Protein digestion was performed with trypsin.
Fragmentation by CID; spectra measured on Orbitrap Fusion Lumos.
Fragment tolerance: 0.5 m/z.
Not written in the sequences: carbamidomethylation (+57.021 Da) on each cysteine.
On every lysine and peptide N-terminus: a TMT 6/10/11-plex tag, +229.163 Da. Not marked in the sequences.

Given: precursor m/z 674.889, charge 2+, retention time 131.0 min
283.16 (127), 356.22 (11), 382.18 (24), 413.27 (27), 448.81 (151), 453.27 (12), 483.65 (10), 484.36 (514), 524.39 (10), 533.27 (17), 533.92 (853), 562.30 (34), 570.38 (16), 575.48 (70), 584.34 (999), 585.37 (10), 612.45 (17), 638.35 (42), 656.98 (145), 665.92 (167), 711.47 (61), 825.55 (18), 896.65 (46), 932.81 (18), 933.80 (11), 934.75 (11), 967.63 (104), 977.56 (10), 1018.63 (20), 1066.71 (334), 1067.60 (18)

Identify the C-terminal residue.
Tyrosine, Y.

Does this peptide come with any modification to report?
None.

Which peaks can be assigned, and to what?
y2: 283.16
y3: 382.18
y4: 453.27
y6: 638.35
y10: 1018.63
b4: 612.45
b5: 711.47
b6: 825.55
b7: 896.65
b8: 967.63
b9: 1066.71
a4: 584.34
parent-H2O(2+): 665.92
b9+i: 1067.60

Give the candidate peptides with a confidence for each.
TPALVNAAVTY
Reliability: 99%

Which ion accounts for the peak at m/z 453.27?
The peak at m/z 453.27 comes from y4, that is, the last 4 residues (AVTY), charge 1+.

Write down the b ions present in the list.
b4, b5, b6, b7, b8 and b9.

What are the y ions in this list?
y2, y3, y4, y6 and y10.

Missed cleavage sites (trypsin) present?
There are none.